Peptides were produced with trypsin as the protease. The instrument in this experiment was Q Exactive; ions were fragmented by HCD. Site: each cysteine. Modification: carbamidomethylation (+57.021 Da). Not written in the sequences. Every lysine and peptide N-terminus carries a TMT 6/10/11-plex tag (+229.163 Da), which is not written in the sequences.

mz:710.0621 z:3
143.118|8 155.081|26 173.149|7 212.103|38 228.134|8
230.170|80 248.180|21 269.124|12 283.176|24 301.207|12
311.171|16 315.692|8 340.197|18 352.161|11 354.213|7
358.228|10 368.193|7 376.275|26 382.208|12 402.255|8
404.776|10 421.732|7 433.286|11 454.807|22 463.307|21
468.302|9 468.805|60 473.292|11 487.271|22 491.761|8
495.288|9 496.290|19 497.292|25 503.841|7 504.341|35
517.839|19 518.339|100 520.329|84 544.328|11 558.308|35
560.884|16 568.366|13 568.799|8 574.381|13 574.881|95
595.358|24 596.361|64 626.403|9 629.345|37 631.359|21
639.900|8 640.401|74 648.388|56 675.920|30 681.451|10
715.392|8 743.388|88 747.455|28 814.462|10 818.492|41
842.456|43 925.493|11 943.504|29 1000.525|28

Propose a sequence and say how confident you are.
1. GAEAANVTGPGGVAVQGSK, probability 99%

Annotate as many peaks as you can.
212.103 is internal GPG, 228.134 is internal GVA, 230.170 is tag ion, 269.124 is internal GPGG, 311.171 is internal PGGV, 315.692 is y4-H2O^2, 358.228 is b2, 376.275 is y1, 382.208 is internal PGGVA, 463.307 is y2, 487.271 is b3, 520.329 is y3, 558.308 is b4, 629.345 is b5, 631.359 is y4-NH3, 648.388 is y4, 715.392 is a6, 743.388 is b6, 747.455 is y5, 814.462 is a7, 818.492 is y6, 842.456 is b7, 925.493 is b8-H2O, 943.504 is b8, 1000.525 is b9